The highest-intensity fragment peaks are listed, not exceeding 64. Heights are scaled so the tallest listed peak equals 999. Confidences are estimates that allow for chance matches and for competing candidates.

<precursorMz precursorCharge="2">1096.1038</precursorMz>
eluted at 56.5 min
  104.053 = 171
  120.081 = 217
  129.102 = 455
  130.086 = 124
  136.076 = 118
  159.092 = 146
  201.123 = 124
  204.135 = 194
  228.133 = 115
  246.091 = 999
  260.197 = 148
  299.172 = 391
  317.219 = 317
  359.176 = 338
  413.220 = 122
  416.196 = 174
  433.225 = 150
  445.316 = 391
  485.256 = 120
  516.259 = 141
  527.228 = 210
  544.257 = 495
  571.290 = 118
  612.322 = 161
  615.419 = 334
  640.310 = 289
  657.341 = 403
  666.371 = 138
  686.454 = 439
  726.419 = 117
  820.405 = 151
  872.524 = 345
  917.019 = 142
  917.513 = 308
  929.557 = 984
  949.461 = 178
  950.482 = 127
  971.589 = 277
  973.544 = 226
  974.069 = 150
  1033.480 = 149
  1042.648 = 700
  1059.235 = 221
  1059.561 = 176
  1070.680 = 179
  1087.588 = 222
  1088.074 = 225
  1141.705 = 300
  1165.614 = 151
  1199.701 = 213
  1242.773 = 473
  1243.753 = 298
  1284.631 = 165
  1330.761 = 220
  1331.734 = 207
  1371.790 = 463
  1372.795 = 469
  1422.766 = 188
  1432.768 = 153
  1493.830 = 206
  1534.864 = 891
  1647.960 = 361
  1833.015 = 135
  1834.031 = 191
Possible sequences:
1. MNIGQIYETVLGWAGLKLGK (confidence 99%)
Mods: none; Theoretical neutral mass: 2190.1871 Da; Explained intensity: 75%; Bond coverage: 16 of 19; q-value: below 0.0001; Taxon: Cellulophaga lytica; Order not fixed by the main ion series: M1-N2, G15-L16, G19-K20
Fragment annotation:
104.05 imm M
129.10 y1-H2O
130.09 y1-NH3
136.08 imm Y
159.09 imm W
201.12 int. TV
204.14 y2
228.13 int. NI
246.09 b2
299.17 int. IGQ
317.22 y3
359.18 b3
416.20 b4
445.32 y4
516.26 a5
527.23 b5-NH3
544.26 b5
615.42 y6
640.31 b6-NH3
657.34 b6
686.45 y7
820.41 b7
872.52 y8
917.02 y17^2
917.51 y17^2 13C
929.56 y9
949.46 b8
973.54 y18^2
1033.48 b9-NH3
1042.65 y10
1087.59 p-NH3^2
1141.71 y11
1242.77 y12
1371.79 y13
1372.80 y13 13C
1534.86 y14
1647.96 y15
1833.02 y17
1834.03 y17 13C

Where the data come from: The study covers Cellulophaga lytica and Pseudosulfitobacter pseudonitzschiae. Sample conditions: material: cells from agar colonies; medium: RMAR agar (1.2% agar). The proteins underwent trypsin digestion. Acquisition details: instrument Orbitrap Exploris 480, fragmentation HCD.